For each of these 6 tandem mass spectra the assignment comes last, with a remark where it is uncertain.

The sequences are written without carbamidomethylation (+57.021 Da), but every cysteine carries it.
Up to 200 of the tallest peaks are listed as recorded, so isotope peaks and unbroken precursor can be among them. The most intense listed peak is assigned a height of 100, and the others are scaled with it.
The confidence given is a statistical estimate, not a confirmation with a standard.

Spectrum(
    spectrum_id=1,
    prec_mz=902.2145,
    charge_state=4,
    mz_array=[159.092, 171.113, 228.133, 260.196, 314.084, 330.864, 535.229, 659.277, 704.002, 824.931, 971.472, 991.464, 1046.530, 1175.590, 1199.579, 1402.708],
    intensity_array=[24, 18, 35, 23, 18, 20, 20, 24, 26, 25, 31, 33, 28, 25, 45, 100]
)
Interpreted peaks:
- 260.20: y2
- 991.46: y8
- 1175.59: y10
- 1402.71: y13
- 971.47: b9
- 1199.58: b11
- 171.11: internal-IG
- 228.13: internal-LN
Peptide candidates:
1) KLDLNSDGQLDFQEFLNLIGGLALACHESFLK (prob. 60%)
Precursor neutral mass: 3604.829 Da

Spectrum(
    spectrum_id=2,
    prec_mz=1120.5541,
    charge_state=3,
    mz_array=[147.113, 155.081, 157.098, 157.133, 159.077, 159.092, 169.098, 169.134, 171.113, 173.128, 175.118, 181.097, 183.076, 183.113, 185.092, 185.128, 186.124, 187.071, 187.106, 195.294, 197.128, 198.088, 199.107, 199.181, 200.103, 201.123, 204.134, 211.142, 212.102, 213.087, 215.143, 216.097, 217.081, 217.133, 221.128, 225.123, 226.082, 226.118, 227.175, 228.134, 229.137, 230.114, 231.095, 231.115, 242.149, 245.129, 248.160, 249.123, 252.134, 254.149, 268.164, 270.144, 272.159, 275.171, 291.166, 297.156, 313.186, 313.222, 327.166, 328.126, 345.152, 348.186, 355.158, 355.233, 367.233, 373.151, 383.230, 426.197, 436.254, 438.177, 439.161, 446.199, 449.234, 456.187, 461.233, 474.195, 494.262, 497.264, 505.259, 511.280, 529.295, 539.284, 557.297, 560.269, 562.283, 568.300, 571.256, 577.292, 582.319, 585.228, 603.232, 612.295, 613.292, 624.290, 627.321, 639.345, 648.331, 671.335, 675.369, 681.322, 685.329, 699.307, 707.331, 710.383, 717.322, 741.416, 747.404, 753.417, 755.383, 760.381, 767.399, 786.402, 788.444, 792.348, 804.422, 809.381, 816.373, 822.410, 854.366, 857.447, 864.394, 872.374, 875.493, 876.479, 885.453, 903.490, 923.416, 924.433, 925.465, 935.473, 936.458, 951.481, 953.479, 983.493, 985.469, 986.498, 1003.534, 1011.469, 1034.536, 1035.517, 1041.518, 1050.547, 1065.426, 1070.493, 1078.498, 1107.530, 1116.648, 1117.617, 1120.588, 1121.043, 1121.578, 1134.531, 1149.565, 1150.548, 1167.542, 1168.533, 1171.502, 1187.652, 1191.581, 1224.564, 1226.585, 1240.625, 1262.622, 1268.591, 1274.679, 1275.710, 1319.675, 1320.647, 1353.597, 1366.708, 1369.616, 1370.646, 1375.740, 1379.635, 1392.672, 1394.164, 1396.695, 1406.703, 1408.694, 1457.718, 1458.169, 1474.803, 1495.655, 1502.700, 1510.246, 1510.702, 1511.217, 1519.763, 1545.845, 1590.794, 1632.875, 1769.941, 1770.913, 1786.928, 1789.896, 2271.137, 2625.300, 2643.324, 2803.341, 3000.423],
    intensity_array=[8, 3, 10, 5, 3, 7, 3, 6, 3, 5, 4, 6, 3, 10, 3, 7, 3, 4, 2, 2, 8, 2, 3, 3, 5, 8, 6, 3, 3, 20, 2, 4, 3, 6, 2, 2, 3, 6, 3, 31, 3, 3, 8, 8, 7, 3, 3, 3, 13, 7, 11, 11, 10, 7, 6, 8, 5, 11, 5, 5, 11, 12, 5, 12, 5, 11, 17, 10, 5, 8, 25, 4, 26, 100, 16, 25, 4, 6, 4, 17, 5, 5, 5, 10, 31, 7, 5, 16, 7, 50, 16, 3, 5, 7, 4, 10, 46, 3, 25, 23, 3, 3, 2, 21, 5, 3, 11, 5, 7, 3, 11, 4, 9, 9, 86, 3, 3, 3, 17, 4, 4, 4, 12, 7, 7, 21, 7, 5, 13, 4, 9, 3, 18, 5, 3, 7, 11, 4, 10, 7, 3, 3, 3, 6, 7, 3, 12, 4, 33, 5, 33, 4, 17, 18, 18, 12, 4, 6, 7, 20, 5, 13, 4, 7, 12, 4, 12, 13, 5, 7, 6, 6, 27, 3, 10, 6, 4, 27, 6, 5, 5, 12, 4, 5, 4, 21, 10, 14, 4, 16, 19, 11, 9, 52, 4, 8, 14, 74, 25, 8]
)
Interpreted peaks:
- 147.11: y1
- 248.16: y2
- 505.26: y4
- 562.28: y5
- 675.37: y6
- 788.44: y7
- 875.49: y8
- 1003.53: y9
- 1116.65: y10
- 1187.65: y11
- 1274.68: y12
- 1375.74: y13
- 1474.80: y14
- 1545.85: y15
- 1632.88: y16
- 1769.94: y17
- 2271.14: y22
- 2643.32: y25
- 2803.34: y26
- 1510.25: y28²⁺
- 157.10: b2
- 228.13: b3
- 557.30: b6
- 717.32: b7
- 864.39: b16²⁺
- 986.50: y9-NH3
- 876.48: y17-H2O²⁺
- 1041.52: y20-NH3²⁺
- 1191.58: y23-NH3²⁺
- 2625.30: y25-H2O
- 1457.72: y27-H2O²⁺
- 1458.17: y27-NH3²⁺
- 539.28: b6-H2O
- 699.31: b7-H2O
- 1078.50: b21-NH3²⁺
- 529.30: a6
- 242.15: internal-GAL
- 254.15: internal-ALS-H2O
- 272.16: internal-ALS
- 313.19: internal-ALQ
- 229.14: b3 M+1
Peptide candidates:
1) VGALSECPFQGDESIHSAVTSALQSILGEQTK (prob. 98%)
Formula: C143H231N39O52S
Precursor neutral mass: 3358.640 Da
Residues whose order the peaks leave open: V1-G2, S5-E6, P8-Q10, G11-I15, E29-Q30

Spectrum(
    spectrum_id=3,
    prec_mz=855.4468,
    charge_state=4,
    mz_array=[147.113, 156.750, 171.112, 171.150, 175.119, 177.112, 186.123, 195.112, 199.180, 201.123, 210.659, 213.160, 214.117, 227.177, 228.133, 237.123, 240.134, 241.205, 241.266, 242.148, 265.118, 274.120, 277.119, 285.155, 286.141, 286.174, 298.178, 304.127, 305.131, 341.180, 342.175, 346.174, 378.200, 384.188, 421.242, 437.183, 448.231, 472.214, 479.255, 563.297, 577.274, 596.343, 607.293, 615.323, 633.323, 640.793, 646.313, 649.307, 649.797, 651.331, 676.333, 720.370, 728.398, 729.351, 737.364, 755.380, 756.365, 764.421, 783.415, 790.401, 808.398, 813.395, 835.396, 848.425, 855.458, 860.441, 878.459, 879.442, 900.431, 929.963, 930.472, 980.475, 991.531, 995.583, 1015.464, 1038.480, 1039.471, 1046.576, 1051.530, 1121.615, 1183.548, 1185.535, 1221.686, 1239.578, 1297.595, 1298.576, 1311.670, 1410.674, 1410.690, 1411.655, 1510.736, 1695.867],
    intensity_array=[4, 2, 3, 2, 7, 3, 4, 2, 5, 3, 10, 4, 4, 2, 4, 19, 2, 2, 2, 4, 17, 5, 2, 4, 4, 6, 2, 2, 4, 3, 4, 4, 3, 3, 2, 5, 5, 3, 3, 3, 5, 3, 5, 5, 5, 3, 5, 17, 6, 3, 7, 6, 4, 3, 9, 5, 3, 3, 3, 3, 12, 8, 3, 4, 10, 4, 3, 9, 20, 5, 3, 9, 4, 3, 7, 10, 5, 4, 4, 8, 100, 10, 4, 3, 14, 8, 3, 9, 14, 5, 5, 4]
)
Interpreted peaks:
- 175.12: y1
- 448.23: y4
- 577.27: y5
- 676.33: y6
- 813.40: y7
- 900.43: y8
- 1015.46: y9
- 1183.55: y11
- 1297.60: y12
- 649.31: y12²⁺
- 1410.67: y13
- 755.38: y14²⁺
- 1695.87: y16
- 848.43: y16²⁺
- 929.96: y17²⁺
- 265.12: b2
- 378.20: b3
- 479.26: b4
- 651.33: b6
- 764.42: b7
- 878.46: b9
- 991.53: b10
- 640.79: y12-NH3²⁺
- 633.32: b6-H2O
- 860.44: b9-H2O
- 237.12: a2
- 171.11: internal-LG
- 199.18: internal-LI-CO
- 213.16: internal-VL
- 227.18: internal-LI
- 228.13: internal-LN
- 242.15: internal-ALG
- 274.12: internal-AMA
- 286.17: internal-TAL
- 930.47: y17²⁺ M+1
Peptide candidates:
1) TYITTALGGLIGAIGSAYSVVLNPADSHVEAMAR (prob. 99%)
Formula: C151H244N40O48S
Precursor neutral mass: 3417.758 Da
Residues whose order the peaks leave open: T1-Y2, T5-A6, I11-A17, S19-V20, P24-A25, A31-A33

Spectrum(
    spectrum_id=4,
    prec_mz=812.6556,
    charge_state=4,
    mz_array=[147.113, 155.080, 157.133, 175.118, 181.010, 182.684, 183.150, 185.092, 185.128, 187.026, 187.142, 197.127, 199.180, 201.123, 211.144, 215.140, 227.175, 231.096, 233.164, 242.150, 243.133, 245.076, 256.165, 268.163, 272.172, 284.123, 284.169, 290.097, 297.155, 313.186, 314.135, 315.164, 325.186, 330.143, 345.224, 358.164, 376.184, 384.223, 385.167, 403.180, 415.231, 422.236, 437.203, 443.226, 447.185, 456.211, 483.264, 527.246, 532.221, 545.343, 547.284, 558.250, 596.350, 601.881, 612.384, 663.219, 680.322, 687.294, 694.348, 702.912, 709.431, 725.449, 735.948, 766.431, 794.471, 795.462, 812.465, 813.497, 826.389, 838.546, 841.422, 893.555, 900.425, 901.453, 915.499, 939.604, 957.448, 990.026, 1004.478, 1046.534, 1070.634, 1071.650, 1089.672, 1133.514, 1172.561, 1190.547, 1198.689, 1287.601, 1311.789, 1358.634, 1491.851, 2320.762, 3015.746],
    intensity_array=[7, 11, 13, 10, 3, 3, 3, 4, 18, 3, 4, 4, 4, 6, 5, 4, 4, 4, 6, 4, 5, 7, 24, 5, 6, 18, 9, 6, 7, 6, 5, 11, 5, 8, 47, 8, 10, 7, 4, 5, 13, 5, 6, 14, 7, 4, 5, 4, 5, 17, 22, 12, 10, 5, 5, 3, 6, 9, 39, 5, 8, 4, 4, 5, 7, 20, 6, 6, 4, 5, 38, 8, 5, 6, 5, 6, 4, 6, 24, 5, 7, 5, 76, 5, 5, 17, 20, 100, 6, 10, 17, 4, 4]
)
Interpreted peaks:
- 175.12: y1
- 345.22: y3
- 547.28: y5
- 694.35: y6
- 841.42: y7
- 1004.48: y8
- 1133.51: y9
- 1190.55: y10
- 1287.60: y11
- 1358.63: y12
- 185.13: b2
- 256.17: b3
- 915.50: b10
- 1046.53: b11
- 443.23: y4-NH3
- 1172.56: b13-H2O
- 157.13: a2
- 155.08: internal-PG
- 199.18: internal-LL-CO
- 201.12: internal-TV
- 227.18: internal-LL
- 231.10: internal-TE
- 242.15: internal-ALG
- 284.12: internal-PGE
- 313.19: internal-ALGA
- 403.18: internal-ATTE
- 447.19: internal-PGEY
Peptide candidates:
1) ALALGASTVMMGSLLAATTEAPGEYFFSDGIR (prob. 90%)
Formula: C144H227N35O46S2
Precursor neutral mass: 3246.593 Da
Residues whose order the peaks leave open: A1-L2, L4-M10, G12-E20, S28-D29, G30-I31

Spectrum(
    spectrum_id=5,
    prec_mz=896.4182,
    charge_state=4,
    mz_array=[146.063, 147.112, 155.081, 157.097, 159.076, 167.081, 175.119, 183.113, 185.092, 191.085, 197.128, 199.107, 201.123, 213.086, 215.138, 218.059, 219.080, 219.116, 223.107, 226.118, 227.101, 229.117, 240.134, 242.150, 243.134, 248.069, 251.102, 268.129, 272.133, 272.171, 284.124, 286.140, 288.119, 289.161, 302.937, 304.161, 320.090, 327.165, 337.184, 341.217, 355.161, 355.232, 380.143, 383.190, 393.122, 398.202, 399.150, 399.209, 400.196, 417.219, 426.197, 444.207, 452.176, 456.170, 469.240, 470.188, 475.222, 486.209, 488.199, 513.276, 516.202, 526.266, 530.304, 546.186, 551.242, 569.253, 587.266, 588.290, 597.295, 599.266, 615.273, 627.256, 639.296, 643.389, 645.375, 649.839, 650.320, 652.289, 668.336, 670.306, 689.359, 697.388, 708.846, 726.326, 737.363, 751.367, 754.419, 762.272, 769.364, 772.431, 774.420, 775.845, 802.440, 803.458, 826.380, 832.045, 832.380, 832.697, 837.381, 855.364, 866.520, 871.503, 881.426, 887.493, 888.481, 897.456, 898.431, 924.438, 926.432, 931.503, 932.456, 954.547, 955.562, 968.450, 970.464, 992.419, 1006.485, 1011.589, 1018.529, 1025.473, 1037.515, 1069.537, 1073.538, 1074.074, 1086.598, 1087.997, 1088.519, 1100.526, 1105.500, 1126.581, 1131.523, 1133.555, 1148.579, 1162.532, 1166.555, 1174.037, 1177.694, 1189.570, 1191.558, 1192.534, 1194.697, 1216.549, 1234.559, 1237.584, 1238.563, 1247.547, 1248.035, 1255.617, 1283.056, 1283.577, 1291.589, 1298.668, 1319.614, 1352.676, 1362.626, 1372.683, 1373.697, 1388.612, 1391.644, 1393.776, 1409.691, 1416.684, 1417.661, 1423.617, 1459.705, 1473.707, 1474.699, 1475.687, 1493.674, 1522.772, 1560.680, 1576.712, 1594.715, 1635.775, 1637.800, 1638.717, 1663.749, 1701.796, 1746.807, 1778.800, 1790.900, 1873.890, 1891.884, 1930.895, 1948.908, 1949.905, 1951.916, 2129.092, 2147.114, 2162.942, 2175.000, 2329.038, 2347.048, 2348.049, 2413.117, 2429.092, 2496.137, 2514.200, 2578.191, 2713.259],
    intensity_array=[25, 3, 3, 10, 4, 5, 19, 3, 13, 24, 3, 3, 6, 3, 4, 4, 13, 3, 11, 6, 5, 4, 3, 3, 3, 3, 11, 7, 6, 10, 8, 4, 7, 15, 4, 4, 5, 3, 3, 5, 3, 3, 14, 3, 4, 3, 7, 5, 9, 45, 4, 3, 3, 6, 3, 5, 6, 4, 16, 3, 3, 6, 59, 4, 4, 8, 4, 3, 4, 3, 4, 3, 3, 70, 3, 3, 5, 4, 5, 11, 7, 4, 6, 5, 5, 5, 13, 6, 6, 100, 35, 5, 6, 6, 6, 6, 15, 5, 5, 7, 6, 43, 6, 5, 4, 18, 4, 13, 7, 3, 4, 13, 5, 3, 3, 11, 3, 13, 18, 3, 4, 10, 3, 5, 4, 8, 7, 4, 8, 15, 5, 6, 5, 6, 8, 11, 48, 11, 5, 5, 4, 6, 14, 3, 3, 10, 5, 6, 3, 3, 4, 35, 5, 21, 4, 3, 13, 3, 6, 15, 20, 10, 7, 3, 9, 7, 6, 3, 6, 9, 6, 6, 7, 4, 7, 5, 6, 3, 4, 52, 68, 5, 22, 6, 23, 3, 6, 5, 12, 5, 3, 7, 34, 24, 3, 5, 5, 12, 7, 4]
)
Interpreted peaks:
- 175.12: y1
- 289.16: y2
- 417.22: y3
- 530.30: y4
- 643.39: y5
- 772.43: y6
- 871.50: y7
- 1018.53: y8
- 1133.56: y9
- 1319.61: y11
- 1416.68: y12
- 708.85: y12²⁺
- 1473.71: y13
- 737.36: y13²⁺
- 1701.80: y15
- 1951.92: y17
- 2578.19: y22
- 219.08: b2
- 1255.62: b12
- 1283.06: b24²⁺
- 272.13: y2-NH3
- 399.21: y3-H2O
- 400.20: y3-NH3
- 513.28: y4-NH3
- 754.42: y6-H2O
- 1126.58: y10-CH4SO
- 1352.68: y12-CH4SO
- 2514.20: y22-CH4SO
- 486.21: b5-H2O
- 1237.58: b12-H2O
- 1216.55: b23-H2O²⁺
- 1638.72: b30-H2O²⁺
- 191.09: a2
- 268.13: internal-PST-H2O
- 284.12: internal-GPE
- 286.14: internal-PST
- 320.09: internal-GDM[Oxidation]
- 355.23: internal-LIQ
- 383.19: internal-DLGP
- 399.15: internal-PEGD
- 488.20: internal-PSTSD
- 546.19: internal-PEGDM[Oxidation]
- 587.27: internal-PSTSDV
- 1474.70: y13 M+1
Peptide candidates:
1) MSPSTSDVTVHLESCHLDLGPEGDM[Oxidation]VELIQNR (prob. 90%)
Formula: C148H240N42O55S3
Precursor neutral mass: 3581.644 Da
Residues whose order the peaks leave open: M1-S2, P3-V10, H11-L12, E13-C15, H16-L17, D18-L19, E22-G23

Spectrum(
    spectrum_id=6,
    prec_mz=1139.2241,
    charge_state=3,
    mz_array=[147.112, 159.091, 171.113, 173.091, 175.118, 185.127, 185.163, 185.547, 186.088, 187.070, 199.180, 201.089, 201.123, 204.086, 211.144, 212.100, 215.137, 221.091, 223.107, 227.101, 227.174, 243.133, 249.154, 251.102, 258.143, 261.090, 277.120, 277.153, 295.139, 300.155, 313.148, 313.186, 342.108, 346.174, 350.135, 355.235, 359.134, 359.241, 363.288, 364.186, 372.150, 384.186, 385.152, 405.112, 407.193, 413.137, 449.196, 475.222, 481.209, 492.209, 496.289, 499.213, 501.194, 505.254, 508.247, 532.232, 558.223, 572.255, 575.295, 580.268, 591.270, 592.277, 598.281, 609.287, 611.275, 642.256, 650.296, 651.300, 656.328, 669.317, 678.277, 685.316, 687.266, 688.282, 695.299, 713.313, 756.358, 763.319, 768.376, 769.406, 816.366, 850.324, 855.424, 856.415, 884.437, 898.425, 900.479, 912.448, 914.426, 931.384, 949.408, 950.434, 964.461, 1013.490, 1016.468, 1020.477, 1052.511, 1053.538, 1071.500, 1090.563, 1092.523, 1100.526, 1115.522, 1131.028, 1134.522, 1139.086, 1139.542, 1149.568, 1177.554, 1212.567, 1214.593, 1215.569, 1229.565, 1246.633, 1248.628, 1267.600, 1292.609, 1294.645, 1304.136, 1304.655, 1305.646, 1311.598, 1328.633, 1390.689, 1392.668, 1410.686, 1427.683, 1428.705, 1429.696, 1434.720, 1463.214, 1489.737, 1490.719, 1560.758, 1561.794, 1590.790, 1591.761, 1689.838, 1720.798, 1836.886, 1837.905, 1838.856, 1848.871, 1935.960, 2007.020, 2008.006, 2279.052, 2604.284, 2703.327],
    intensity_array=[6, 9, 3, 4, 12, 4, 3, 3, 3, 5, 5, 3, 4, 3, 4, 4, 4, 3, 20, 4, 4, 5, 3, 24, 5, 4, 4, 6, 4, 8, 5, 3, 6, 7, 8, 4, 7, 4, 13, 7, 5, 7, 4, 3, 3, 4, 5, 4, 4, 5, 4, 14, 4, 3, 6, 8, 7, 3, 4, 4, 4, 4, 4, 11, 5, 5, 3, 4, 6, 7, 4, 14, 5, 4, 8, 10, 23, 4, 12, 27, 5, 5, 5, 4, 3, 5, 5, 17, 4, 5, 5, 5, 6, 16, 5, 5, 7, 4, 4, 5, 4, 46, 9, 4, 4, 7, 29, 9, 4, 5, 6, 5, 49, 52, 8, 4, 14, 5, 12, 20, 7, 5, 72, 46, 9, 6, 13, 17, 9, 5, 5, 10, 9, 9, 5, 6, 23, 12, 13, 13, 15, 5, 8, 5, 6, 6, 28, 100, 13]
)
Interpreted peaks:
- 175.12: y1
- 359.24: y3
- 496.29: y4
- 656.33: y5
- 769.41: y6
- 884.44: y7
- 1052.51: y9
- 1149.57: y10
- 575.30: y10²⁺
- 1246.63: y11
- 1390.69: y13
- 1489.74: y14
- 1560.76: y15
- 1689.84: y16
- 1836.89: y17
- 1935.96: y18
- 2007.02: y19
- 1053.54: y20²⁺
- 2604.28: y25
- 2703.33: y26
- 251.10: b2
- 364.19: b3
- 713.31: b6
- 346.17: b3-H2O
- 475.22: b4-H2O
- 532.23: b5-H2O
- 695.30: b6-H2O
- 1177.55: b11-H2O
- 1838.86: b17-NH3
- 223.11: a2
- 685.32: a6
- 258.14: internal-AVS
- 295.14: internal-PSQ-H2O
- 300.16: internal-IEG
- 313.15: internal-PSQ
- 350.14: internal-EGY
- 384.19: internal-PSQA
- 499.21: internal-PSQAD
- 598.28: internal-PSQADV
- 1837.91: y17 M+1
Peptide candidates:
1) SYIEGYVPSQADVAVFEAVSGPPPADLCHALR (prob. 99%)
Formula: C153H231N39O48S
Precursor neutral mass: 3414.650 Da
Residues whose order the peaks leave open: S1-Y2, E4-Y6, P8-D12, S20-G21, P24-A25, A30-L31

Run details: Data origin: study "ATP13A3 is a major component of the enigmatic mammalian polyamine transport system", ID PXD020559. This one is from Cricetulus griseus. The study asks why mutant Chinese hamster ovary cells (CHO-MG) take up less polyamine and resist the polyamine synthesis inhibitor MGBG. Label-free membrane proteomics compared four biological replicates each of wild-type CHO and CHO-MG cells, alongside genome sequencing and knockdown or complementation of ATP13A3. The peptides come from proteins digested with trypsin. Tandem mass spectra were obtained on Q Exactive HF. Fragment peaks have been charge-reduced to 1+ wherever their charge could be determined.